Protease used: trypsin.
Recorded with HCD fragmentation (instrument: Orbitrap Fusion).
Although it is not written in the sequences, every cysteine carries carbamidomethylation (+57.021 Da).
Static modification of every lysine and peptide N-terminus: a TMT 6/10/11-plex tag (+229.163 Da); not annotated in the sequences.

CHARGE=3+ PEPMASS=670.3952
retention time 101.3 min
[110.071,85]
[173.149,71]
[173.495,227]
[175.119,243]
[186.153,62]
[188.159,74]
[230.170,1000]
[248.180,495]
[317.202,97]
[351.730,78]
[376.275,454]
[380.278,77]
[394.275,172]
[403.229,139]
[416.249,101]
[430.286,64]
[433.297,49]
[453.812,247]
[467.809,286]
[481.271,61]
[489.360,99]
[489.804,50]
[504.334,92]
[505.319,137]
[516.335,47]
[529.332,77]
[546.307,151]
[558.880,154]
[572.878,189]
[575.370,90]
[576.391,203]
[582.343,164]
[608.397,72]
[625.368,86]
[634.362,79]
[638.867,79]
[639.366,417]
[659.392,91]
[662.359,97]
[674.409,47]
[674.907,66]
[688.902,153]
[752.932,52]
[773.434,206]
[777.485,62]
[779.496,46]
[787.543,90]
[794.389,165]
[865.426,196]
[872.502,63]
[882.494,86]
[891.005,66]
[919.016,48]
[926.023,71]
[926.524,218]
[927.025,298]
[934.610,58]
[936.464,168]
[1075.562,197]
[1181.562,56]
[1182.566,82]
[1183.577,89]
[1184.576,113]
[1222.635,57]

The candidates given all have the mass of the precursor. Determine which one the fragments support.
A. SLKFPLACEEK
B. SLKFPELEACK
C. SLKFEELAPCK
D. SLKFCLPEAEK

A.

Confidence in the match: near certain
Marked peaks: 230.17: intact tag, 317.20: b1, 376.28: y1, 394.28: b3 2+, 430.29: b2, 467.81: b4 2+, 505.32: y2, 516.34: b5 2+, 572.88: b6 2+, 608.40: b7 2+, 634.36: y3, 752.93: b9 2+, 787.54: b3, 794.39: y4, 865.43: y5, 934.61: b4, 1075.56: y7, 1222.64: y8